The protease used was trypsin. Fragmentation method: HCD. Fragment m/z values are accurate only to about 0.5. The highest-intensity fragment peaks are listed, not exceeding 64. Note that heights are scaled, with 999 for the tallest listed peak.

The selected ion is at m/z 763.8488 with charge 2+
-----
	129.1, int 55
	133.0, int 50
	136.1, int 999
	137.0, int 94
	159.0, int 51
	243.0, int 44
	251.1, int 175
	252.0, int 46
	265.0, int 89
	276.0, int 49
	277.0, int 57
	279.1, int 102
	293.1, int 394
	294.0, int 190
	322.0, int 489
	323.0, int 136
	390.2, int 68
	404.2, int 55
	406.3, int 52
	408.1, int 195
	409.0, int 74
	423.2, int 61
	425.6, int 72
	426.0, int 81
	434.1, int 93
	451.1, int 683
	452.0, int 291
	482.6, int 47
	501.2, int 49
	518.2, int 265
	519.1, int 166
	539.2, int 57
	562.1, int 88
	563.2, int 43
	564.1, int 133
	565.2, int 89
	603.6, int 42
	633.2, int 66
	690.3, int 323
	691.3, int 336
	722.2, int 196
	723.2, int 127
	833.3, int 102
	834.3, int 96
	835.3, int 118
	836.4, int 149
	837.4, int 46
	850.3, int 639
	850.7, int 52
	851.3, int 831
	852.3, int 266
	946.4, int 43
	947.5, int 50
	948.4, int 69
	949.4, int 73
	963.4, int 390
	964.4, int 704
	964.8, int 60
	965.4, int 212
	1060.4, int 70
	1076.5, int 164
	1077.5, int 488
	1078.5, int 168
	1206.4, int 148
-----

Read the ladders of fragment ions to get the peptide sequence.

Precursor: m/z 763.8488; charge: 2+; neutral mass: 1525.683 Da.

In the y series, reading runs from the C-terminus and begins at water plus a proton (19.018):
y? 404.2: +385.2 = residues left unassigned
y? 518.2: +114.0 = N
y? 633.2: +115.0 = D
y? 690.3: +57.1 = G
y? 850.3: +160.0 = C(+57.02)
y? 963.4: +113.1 = L/I
y? 1076.5: +113.1 = L/I
Last y -> MH+ (whole peptide): 450.2 = residues left unassigned

b series | from N-terminus | start H+ (1.007):
b? 159.0: +158.0 = a gap, perhaps A + S, or G + T
b? 322.0: +163.0 = Y
b? 451.1: +129.1 = E
b? 564.1: +113.0 = L/I

Partial sequence: [158.0]YELLC(+57.02)GDN[385.2]. L is written for L/I.

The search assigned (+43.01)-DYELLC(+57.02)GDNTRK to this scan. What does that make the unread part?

(+43.01)-D weighs 158.033, for the gap of 158.0.
TRK weighs 385.244, for the gap of 385.2.
Whole peptide: calculated 1525.683 Da, measured 1525.683.

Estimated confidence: probable
Peaks accounted for: {"y1-H2O": 129.1, "Y immonium": 136.1, "b1": 159.0, "b2": 322.0, "y3": 404.2, "a3": 423.2, "y7 2+": 426.0, "b3": 451.1, "y4-NH3": 501.2, "y4": 518.2, "b4": 564.1, "y5": 633.2, "y6": 690.3, "y7-NH3": 833.3, "y7": 850.3, "y8-NH3": 946.4, "y8": 963.4, "y9": 1076.5, "b10-H2O": 1206.4}